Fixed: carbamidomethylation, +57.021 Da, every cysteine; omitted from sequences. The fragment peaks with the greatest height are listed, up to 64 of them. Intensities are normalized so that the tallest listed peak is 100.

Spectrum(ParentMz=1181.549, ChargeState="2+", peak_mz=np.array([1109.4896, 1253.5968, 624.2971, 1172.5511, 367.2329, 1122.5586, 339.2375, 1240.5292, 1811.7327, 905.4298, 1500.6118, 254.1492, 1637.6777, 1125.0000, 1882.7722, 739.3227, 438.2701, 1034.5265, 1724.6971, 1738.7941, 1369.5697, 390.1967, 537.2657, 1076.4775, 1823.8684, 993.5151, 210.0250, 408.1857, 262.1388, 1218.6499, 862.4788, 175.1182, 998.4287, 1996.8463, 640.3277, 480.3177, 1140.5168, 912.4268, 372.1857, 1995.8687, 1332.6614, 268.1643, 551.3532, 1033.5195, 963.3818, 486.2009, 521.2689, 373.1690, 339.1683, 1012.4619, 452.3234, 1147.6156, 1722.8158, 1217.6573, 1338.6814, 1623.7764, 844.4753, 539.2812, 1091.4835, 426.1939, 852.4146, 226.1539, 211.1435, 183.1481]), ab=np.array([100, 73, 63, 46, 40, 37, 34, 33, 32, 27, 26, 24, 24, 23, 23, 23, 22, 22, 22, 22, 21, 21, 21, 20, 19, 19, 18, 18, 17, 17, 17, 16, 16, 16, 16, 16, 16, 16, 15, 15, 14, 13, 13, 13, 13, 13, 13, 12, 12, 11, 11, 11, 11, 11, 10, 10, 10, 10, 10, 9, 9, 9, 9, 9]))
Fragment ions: 262.14 -> y2 +DK, 390.20 -> y3 +Q, 537.27 -> y4 +F, 624.30 -> y5 +S, 739.32 -> y6 +D, 852.41 -> y7 +L, 1109.49 -> y9 +PC, 1240.53 -> y10 +M, 1369.57 -> y11 +E, 1500.61 -> y12 +M, 1637.68 -> y13 +H, 1724.70 -> y14 +S, 1811.73 -> y15 +S, 1882.77 -> y16 +A, 1995.87 -> y17 +L, 998.43 -> y17^2+, 1076.48 -> y19^2+ +GV, 1125.00 -> y20^2+ +P, 211.14 -> b2 +LP, 268.16 -> b3 +G, 367.23 -> b4 +V, 480.32 -> b5 +L, 551.35 -> b6 +A, 862.48 -> b9 +SSH, 993.52 -> b10 +M, 1122.56 -> b11 +E, 1253.60 -> b12 +M, 1623.78 -> b15 +PCL, 1738.79 -> b16 +D, 372.19 -> y3-H2O, 373.17 -> y3-NH3, 1091.48 -> y9-H2O, 183.15 -> a2, 339.24 -> a4, 452.32 -> a5, 254.15 -> int(PGV), 438.27 -> int(PGVLA), 486.20 -> int(PCLD), 1996.85 -> y17 M+1
Candidates:
1. LPGVLASSHMEMPCLDSFQDK	99%
Explained intensity: 71%; Bond coverage: 18 of 20; Residues whose order the peaks leave open: P13-C14, D20-K21

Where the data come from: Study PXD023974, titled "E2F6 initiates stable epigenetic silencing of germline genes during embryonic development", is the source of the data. Sample: Mus musculus. Recorded for this sample: strain: E14TG2a embryonic stem cells; material: nuclear extract; genotype: control (no tagged E2F6); treatment: anti-HA immunoprecipitation. The mass spectrometer used for acquisition was Q Exactive Plus.